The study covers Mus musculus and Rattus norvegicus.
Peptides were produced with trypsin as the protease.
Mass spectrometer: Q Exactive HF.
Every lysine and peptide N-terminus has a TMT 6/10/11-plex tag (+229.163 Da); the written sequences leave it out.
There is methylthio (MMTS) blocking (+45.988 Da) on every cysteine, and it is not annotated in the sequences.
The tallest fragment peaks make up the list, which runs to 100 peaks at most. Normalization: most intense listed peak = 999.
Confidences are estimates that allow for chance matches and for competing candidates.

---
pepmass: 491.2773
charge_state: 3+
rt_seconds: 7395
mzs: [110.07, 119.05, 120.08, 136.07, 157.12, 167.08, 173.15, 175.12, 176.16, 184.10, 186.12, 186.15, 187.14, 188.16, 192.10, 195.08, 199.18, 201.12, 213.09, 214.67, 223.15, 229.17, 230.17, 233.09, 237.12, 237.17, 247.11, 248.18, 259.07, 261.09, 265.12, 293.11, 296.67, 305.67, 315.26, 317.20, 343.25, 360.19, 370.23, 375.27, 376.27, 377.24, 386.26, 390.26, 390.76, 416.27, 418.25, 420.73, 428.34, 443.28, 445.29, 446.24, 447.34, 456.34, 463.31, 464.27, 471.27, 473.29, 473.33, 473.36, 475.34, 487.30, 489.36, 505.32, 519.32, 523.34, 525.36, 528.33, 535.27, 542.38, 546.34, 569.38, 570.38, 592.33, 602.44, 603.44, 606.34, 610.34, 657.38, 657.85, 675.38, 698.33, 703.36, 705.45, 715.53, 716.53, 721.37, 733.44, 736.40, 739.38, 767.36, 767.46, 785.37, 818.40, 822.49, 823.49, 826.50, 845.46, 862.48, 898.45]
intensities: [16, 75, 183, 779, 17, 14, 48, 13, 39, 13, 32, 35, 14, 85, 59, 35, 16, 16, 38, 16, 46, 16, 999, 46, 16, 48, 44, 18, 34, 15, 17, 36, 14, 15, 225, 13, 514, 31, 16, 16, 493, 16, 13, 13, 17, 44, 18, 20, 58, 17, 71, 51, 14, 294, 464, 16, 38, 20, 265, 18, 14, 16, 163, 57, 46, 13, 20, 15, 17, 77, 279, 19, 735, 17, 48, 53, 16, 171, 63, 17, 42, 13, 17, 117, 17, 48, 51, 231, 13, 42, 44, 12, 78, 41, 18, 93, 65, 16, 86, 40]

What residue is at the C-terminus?
Residue: lysine (K).

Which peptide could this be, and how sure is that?
- LINYEM(ox)SK: confident, 99%

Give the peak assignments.
136.07 (imm. Y); 223.15 (y(2)-H2O²⁺); 230.17 (intact tag); 265.12 (internal YE-CO); 293.11 (internal YE); 296.67 (y(3)-H2O²⁺); 305.67 (y(3)²⁺); 315.26 (a(1)); 343.25 (b(1)); 376.27 (y(1)); 428.34 (a(2)); 445.29 (y(2)-H2O); 456.34 (b(2)); 463.31 (y(2)); 542.38 (a(3)); 546.34 (y(3)-CH4SO); 570.38 (b(3)); 592.33 (y(3)-H2O); 610.34 (y(3)); 675.38 (y(4)-CH4SO); 705.45 (a(4)); 721.37 (y(4)-H2O); 733.44 (b(4)); 739.38 (y(4)); 845.46 (b(5)-NH3); 862.48 (b(5))

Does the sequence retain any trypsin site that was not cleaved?
There are none.